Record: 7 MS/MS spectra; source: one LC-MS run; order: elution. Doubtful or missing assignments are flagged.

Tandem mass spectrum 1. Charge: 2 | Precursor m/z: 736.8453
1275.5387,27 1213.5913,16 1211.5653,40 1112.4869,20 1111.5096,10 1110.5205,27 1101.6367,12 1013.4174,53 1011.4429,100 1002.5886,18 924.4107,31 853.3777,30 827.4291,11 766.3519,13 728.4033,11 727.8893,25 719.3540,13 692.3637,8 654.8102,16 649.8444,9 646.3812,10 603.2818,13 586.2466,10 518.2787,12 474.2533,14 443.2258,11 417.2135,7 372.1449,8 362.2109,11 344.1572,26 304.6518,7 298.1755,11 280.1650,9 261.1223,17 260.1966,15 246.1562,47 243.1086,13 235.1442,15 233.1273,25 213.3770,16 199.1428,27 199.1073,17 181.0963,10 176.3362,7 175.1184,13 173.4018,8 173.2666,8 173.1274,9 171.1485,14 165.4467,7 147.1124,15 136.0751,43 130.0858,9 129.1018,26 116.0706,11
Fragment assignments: 136.0751 immonium Y | 175.1184 y1+ | 181.0963 int PT-H2O | 199.1073 int PT | 233.1273 a2+ | 243.1086 b2-H2O+ | 261.1223 b2+ | 280.1650 int PTV-H2O | 298.1755 int PTV | 344.1572 b3-H2O+ | 417.2135 y3+ | 443.2258 b4-H2O+ | 586.2466 y5-NH3+ | 603.2818 y5+ | 654.8102 y12++ | 766.3519 y6+ | 853.3777 y7+ | 924.4107 y8+ | 1011.4429 y9+ | 1110.5205 y10+ | 1211.5653 y11+
Putative peptide: YPTVSASYEGQNR at M+1 (0.99)
Formula: C63H94N18O23 | Neutral mass: 1471.676 Da (M+1 peak)

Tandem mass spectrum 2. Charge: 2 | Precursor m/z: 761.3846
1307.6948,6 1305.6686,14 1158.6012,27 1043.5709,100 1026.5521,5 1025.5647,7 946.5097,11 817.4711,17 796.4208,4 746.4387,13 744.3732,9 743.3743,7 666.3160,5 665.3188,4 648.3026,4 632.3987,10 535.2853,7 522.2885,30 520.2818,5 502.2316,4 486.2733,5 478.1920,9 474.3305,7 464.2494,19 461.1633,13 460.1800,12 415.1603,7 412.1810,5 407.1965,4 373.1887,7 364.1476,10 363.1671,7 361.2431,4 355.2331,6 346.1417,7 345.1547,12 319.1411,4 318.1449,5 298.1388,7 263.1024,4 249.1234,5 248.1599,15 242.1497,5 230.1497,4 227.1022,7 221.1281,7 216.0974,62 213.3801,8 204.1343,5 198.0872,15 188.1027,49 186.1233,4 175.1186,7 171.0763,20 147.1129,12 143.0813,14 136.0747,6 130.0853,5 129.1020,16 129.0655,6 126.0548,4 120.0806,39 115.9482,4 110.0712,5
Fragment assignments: 120.0806 immonium F | 129.1020 y1-H2O+ | 130.0853 y1-NH3+ | 147.1129 y1+ | 188.1027 a2+ | 198.0872 b2-H2O+ | 216.0974 b2+ | 221.1281 int TF-CO | 227.1022 int PE | 230.1497 y2-H2O+ | 248.1599 y2+ | 249.1234 int TF | 263.1024 int FD | 298.1388 int PEA | 345.1547 b3-H2O+ | 346.1417 b3-NH3+ | 361.2431 y3+ | 363.1671 b3+ | 364.1476 int TFD | 412.1810 int PEAN | 460.1800 b4-H2O+ | 461.1633 b4-NH3+ | 474.3305 y4+ | 478.1920 b4+ | 522.2885 y10++ | 632.3987 y6+ | 746.4387 y7+ | 817.4711 y8+ | 946.5097 y9+ | 1025.5647 y10-H2O+ | 1026.5521 y10-NH3+ | 1043.5709 y10+ | 1158.6012 y11+ | 1305.6686 y12+
Putative peptide: NTFDPEANGTLITK at M+1 (0.99)
Formula: C66H105N17O24 | Neutral mass: 1520.755 Da (M+1 peak)

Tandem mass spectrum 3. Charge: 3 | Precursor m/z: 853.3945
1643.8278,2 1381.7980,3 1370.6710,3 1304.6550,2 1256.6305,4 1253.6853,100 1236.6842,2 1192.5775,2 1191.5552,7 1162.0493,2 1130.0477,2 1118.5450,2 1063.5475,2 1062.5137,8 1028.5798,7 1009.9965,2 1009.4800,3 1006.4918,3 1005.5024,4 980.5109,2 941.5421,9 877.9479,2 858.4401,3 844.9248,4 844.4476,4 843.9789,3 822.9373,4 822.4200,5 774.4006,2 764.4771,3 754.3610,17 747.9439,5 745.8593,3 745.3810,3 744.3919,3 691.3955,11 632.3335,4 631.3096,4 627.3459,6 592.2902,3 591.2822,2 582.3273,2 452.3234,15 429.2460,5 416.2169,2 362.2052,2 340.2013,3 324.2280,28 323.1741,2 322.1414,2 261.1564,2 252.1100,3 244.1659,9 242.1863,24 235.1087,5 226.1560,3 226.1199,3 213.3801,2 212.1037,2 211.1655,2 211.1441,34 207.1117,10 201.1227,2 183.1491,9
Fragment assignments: 207.1117 a2+ | 226.1560 y2-H2O+ | 235.1087 b2+ | 244.1659 y2+ | 322.1414 b3+ | 429.2460 y4+ | 631.3096 y6+ | 744.3919 y7+ | 822.4200 y15++ | 858.4401 y8+ | 877.9479 y16-H2O++ | 1005.5024 y9+ | 1009.4800 y18++ | 1062.5137 y10+ | 1130.0477 y21-CH4SO++ | 1162.0493 y21++ | 1191.5552 y11+ | 1304.6550 y12+ | 1643.8278 y15+
Putative peptide: YASAM(+15.99)NMEPNKLEGFNLSDNAPK at M+1 (0.80); YASAMNM(+15.99)EPNKLEGFNLSDNAPK at M+1 (0.15)
These differ only in where the modification sits.
Neutral mass: 2557.162 Da (M+1 peak)

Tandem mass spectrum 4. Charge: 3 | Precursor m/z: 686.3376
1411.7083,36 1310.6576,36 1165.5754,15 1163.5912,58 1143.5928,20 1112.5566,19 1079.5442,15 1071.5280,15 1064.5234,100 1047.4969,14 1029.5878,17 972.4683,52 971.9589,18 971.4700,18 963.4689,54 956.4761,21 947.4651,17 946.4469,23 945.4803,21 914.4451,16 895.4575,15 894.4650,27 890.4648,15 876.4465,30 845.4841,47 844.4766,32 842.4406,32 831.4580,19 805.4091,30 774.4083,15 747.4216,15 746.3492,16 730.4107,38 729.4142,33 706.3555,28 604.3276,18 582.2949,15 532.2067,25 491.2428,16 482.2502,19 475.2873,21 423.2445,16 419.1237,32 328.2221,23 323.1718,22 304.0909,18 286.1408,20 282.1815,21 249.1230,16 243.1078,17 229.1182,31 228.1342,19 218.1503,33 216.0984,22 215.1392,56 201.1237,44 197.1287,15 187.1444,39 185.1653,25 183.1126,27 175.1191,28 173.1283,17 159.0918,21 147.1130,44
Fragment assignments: 147.1130 y1+ | 187.1444 int IT-CO | 197.1287 int IT-H2O | 201.1237 a2+ | 215.1392 int IT | 216.0984 int NT | 218.1503 y2+ | 229.1182 b2+ | 249.1230 int TF | 286.1408 b3+ | 419.1237 int N(+0.98)GMD | 475.2873 y4+ | 532.2067 b5+ | 582.2949 y11++ | 706.3555 y13++ | 746.3492 b7+ | 805.4091 y7+ | 876.4465 y8+ | 914.4451 y17++ | 946.4469 y9-NH3+ | 963.4689 y9+ | 971.9589 y18++ | 972.4683 y18++ 13C | 1047.4969 y10-NH3+ | 1064.5234 y10+ | 1163.5912 y11+ | 1310.6576 y12+ | 1411.7083 y13+
Putative peptide: IN(+0.98)GMDITFVTSANTDKEAK at M+1 (0.90)
Formula: C87H142N22O33S | Neutral mass: 2055.991 Da (M+1 peak)

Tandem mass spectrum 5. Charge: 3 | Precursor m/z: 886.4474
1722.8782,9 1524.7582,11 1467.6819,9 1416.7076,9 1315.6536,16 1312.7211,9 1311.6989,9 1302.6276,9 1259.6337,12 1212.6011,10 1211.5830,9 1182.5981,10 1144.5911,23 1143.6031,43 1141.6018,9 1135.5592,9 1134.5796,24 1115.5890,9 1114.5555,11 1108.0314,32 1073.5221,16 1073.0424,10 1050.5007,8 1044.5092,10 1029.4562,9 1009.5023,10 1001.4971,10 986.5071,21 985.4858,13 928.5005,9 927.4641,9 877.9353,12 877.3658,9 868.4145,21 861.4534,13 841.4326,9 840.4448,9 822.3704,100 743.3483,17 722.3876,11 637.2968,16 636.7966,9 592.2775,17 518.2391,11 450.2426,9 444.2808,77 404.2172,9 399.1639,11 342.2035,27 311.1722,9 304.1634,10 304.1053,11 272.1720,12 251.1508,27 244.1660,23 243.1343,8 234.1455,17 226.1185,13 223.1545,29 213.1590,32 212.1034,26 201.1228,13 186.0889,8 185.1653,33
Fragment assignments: 185.1653 a2+ | 213.1590 b2+ | 342.2035 b3+ | 722.3876 y6+ | 868.4145 y7-NH3+ | 986.5071 y8+ | 1044.5092 b19-NH3++ | 1050.5007 y18-H2O++ | 1108.0314 y19++ | 1259.6337 y11+ | 1524.7582 y13+
Putative peptide: LVEVPYLGMEHQSSVTYGNQYLK at M+2 (0.90)
Formula: C120H183N29O37S | Neutral mass: 2656.320 Da (M+2 peak)

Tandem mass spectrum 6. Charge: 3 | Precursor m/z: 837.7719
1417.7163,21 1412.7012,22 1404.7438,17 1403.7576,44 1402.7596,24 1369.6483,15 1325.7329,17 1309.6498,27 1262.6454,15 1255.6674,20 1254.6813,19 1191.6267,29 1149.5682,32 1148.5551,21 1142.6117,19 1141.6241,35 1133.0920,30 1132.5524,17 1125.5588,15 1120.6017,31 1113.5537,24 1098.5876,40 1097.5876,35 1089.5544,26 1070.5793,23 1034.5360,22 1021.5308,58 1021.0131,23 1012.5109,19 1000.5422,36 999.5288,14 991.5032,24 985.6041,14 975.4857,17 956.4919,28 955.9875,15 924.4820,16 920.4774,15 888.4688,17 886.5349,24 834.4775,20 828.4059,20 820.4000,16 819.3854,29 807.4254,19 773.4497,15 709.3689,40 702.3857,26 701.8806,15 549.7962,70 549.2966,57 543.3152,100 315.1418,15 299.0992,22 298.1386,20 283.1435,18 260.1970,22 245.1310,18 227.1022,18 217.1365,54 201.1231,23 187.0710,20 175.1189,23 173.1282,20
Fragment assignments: 260.1970 y2+ | 543.3152 y5+ | 920.4774 y18++ | 955.9875 y19++ | 956.4919 y19++ 13C | 975.4857 b19-NH3++ | 999.5288 y9+ | 1070.5793 y10+ | 1113.5537 y21++ | 1125.5588 b22++ | 1141.6241 y11+ | 1254.6813 y12+ | 1325.7329 y13+
Putative peptide: IGIWQ(+0.98)ANEEAAALAADNKVPGEIK at M+2 (0.70); IGIWQAN(+0.98)EEAAALAADNKVPGEIK at M+2 (0.15); something else (0.15)
Neutral mass: 2510.294 Da (M+2 peak)

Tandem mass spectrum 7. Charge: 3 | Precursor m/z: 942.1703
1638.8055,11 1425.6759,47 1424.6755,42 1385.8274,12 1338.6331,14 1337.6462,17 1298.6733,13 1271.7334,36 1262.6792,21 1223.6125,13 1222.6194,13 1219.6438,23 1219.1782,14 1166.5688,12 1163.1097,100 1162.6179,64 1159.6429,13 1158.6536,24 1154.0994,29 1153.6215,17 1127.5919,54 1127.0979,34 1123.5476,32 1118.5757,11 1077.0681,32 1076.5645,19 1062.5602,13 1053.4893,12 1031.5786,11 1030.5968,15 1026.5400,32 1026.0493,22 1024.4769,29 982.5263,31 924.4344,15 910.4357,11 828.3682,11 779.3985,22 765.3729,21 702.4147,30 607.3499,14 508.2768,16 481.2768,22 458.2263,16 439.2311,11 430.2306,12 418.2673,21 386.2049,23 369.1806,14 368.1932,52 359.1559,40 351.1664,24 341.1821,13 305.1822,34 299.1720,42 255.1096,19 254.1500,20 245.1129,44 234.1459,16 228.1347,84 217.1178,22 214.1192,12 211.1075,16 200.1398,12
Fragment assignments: 200.1398 a2+ | 211.1075 b2-NH3+ | 217.1178 y2-NH3+ | 228.1347 b2+ | 234.1459 y2+ | 299.1720 b3+ | 305.1822 y3+ | 368.1932 b4-H2O+ | 369.1806 b4-NH3+ | 386.2049 b4+ | 418.2673 y4+ | 481.2768 b5-H2O+ | 702.4147 y7+ | 982.5263 y18++ | 1026.0493 y19++ | 1030.5968 y10+ | 1076.5645 y20++ | 1077.0681 y20++ 13C | 1118.5757 y21-NH3++ | 1127.0979 y21++ | 1127.5919 y21++ 13C | 1153.6215 y22-H2O++ | 1154.0994 y22-NH3++ | 1158.6536 y11+ | 1162.6179 y22++ | 1163.1097 y22++ 13C | 1262.6792 y24++ | 1271.7334 y12+
Putative peptide: LNASIATTSPTEDHIIQNTIGNLLASK at M+2 (0.99)
Formula: C121H204N34O43 | Neutral mass: 2823.489 Da (M+2 peak)

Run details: The sample was sourced from Maribacter sp. MAR_2009_72. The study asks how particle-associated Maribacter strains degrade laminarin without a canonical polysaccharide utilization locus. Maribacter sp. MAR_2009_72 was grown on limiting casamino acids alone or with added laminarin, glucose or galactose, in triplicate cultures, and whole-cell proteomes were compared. Digestion: trypsin. Acquired on Q Exactive HF with HCD.